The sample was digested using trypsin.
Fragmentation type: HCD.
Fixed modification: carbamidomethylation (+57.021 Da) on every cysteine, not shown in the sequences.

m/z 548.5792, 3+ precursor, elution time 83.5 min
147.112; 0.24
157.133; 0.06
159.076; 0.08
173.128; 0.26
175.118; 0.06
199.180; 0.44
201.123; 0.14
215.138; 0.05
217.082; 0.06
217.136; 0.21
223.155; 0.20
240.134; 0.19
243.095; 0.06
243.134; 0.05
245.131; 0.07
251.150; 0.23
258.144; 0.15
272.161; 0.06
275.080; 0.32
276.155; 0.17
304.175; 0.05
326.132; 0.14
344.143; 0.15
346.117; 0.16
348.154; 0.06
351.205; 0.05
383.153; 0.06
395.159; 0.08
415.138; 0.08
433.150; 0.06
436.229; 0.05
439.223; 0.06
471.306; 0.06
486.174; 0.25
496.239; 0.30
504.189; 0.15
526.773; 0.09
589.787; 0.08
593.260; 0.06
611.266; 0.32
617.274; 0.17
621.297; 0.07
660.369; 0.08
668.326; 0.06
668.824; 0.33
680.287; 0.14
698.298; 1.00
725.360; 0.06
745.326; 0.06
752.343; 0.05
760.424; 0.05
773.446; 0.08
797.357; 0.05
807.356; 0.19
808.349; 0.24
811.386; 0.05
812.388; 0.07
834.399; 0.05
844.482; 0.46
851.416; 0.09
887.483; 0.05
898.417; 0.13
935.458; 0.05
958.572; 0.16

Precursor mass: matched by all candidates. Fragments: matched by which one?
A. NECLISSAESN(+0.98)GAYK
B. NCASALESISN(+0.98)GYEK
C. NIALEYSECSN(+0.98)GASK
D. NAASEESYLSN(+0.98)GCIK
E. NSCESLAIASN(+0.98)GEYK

Answer B: NCASALESISN(+0.98)GYEK. b and y ion matches: 1 for A, 13 for B, 1 for C, 1 for D and 5 for E.

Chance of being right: 99%
Peak labels:
y6 698.298
b2 275.080
y5 611.266
y4 496.239
int. SI-CO 173.128
b5-H2O 486.174
y1 147.112
y2 276.155
b6 617.274
b3 346.117
y2-H2O 258.144
b5 504.189
int. SI 201.123
y6-H2O 680.287
y8 898.417
b4-H2O 415.138
int. AS 159.076
y3 439.223
int. SAL 272.161
y5-H2O 593.260
b4 433.150
int. ES 217.082
int. LE 243.134
y7 811.386
int. LE-CO 215.138